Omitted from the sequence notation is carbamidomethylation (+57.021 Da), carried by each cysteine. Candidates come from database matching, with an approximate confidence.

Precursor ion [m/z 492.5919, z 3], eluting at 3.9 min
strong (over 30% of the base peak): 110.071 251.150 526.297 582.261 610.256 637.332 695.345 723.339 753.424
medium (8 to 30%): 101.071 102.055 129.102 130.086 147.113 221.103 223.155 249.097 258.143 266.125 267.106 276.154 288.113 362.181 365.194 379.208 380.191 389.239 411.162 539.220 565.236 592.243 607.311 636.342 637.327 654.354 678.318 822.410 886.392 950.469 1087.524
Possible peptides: {"GSEHQAIVQHLEK": "99%"}
Calculated mass: 1474.7528 Da
Intensity explained: 91%
Cleavages seen: 9 of 12
Stretches of unproven order: G1-H4
Ions assigned:
* 101.07 = immonium Q
* 102.06 = immonium E
* 110.07 = immonium H
* 129.10 = y1-H2O
* 130.09 = y1-NH3
* 147.11 = y1
* 223.16 = int HL-CO
* 249.10 = int EH-H2O
* 251.15 = int HL
* 258.14 = y2-H2O
* 266.13 = int HQ
* 267.11 = int EH
* 276.15 = y2
* 362.18 = int HLE-H2O
* 365.19 = int VQH
* 379.21 = int QHL
* 380.19 = int HLE
* 389.24 = y3
* 411.16 = b4
* 526.30 = y4
* 539.22 = b5
* 582.26 = a6
* 592.24 = b6-H2O
* 610.26 = b6
* 636.34 = y5-H2O
* 637.33 = y5-NH3
* 654.35 = y5
* 695.35 = a7
* 723.34 = b7
* 753.42 = y6
* 822.41 = b8
* 950.47 = b9
* 1087.52 = b10

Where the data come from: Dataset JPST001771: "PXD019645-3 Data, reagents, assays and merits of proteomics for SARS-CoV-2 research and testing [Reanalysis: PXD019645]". The study provides deep proteomes of cell line models used in SARS-CoV-2 research (Calu-3, Caco-2, ACE2-transfected A549, Vero E6) and follows proteome changes upon SARS-CoV-2 infection of Vero E6 cells. It also builds spectral libraries for DIA and PRM assays of viral proteins. The sample was digested using trypsin. The mass spectrometer used for acquisition was Orbitrap Fusion Lumos.